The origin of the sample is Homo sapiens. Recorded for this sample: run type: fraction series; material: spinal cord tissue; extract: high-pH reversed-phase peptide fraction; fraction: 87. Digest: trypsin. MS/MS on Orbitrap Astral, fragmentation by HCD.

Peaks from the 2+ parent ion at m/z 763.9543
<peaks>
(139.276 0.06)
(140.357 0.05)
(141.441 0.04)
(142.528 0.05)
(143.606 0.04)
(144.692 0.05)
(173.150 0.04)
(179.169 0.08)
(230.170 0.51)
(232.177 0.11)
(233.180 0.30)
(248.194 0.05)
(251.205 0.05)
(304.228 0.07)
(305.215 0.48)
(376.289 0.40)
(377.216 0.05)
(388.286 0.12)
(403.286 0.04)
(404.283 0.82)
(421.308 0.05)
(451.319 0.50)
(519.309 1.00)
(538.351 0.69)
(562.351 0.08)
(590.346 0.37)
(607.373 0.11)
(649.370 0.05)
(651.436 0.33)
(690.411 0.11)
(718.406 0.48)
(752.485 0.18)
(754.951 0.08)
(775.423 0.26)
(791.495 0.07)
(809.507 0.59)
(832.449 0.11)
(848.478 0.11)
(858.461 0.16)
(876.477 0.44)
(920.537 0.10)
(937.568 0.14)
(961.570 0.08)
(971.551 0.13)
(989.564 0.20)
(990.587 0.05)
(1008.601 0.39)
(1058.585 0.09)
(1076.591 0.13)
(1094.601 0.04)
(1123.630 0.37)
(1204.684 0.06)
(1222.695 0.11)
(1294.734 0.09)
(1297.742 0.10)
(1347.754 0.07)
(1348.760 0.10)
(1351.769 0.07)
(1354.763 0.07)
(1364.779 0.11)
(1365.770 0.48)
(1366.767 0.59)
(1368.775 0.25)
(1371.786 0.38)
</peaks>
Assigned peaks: y1 +K[TMTpro] = 451.32 | y2 +S = 538.35 | y3 +L = 651.44 | y4 +T = 752.49 | y5 +G = 809.51 | y6 +Q = 937.57 | y7 +A = 1008.60 | y8 +D = 1123.63 | b1 +[TMTpro]-V = 404.28 | b2 +D = 519.31 | b3 +A = 590.35 | b4 +Q = 718.41 | b5 +G = 775.42 | b6 +T = 876.48 | b7 +L = 989.56 | b8 +S = 1076.59 | y5-H2O = 791.50 | y6-NH3 = 920.54 | y7-H2O = 990.59 | b6-H2O = 858.46 | b7-H2O = 971.55 | b8-H2O = 1058.59 | a1 = 376.29 | a3 = 562.35 | a4 = 690.41 | a6 = 848.48 | a7 = 961.57 | parent-H2O++ = 754.95 | cleaved tag = 305.22
Likeliest peptide: [TMTpro]-VDAQGTLSK[TMTpro]
Estimated confidence: very strong
Monoisotopic mass: 1525.8961 Da
Precursor error: -1.3 ppm
Bonds covered: 8 of 8
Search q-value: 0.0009
Cleavage: one end was not made by the enzyme